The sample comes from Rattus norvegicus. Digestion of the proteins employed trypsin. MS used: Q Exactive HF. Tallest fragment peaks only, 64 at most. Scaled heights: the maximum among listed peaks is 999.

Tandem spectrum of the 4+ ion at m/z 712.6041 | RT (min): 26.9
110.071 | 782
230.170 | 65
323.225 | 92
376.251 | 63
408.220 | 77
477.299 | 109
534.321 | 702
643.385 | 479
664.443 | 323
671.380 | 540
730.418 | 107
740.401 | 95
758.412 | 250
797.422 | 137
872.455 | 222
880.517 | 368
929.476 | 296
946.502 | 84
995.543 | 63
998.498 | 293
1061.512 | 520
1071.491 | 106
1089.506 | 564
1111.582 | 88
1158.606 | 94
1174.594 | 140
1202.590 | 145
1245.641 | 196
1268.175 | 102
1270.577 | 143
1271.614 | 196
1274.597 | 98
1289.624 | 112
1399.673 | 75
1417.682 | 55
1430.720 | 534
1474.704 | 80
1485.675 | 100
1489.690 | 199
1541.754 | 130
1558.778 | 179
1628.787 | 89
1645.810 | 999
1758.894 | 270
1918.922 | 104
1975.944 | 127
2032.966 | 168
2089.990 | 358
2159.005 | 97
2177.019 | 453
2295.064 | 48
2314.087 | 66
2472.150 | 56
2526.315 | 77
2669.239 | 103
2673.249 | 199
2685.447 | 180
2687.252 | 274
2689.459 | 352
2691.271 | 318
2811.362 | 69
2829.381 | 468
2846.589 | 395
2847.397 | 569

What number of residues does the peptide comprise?
A total of 22 residues.

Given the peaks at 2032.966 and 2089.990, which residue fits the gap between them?
The spacing comes out at 57.024. That corresponds to glycine (G), residue mass 57.021.

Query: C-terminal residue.
The residue is arginine (R).

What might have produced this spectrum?
#1 [TMTpro]-ATGHSGGGC[Carbamidomethyl]ISQGQSYDTDK[TMTpro]GR (high)

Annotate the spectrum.
664.443 y3 +K[TMTpro]GR, 880.517 y5 +TD, 995.543 y6 +D, 1158.606 y7 +Y, 1245.641 y8 +S, 1430.720 y10 +GQ, 1558.778 y11 +Q, 1645.810 y12 +S, 1758.894 y13 +I, 1918.922 y14 +C[Carbamidomethyl], 1975.944 y15 +G, 2032.966 y16 +G, 2089.990 y17 +G, 2177.019 y18 +S, 2314.087 y19 +H, 2472.150 y21 +TG, 376.251 b1 +[TMTpro]-A, 477.299 b2 +T, 534.321 b3 +G, 671.380 b4 +H, 758.412 b5 +S, 408.220 b6++ +G, 872.455 b7 +G, 929.476 b8 +G, 1089.506 b9 +C[Carbamidomethyl], 1202.590 b10 +I, 1289.624 b11 +S, 1417.682 b12 +Q, 1474.704 b13 +G, 1541.754 y11-NH3, 1628.787 y12-NH3, 2159.005 y18-H2O, 740.401 b5-H2O, 797.422 b6-H2O, 1071.491 b9-H2O, 1271.614 b11-H2O, 1399.673 b12-H2O, 643.385 a4, 730.418 a5, 1061.512 a9, 1174.594 a10, 2847.397 prec, 110.071 imm(H)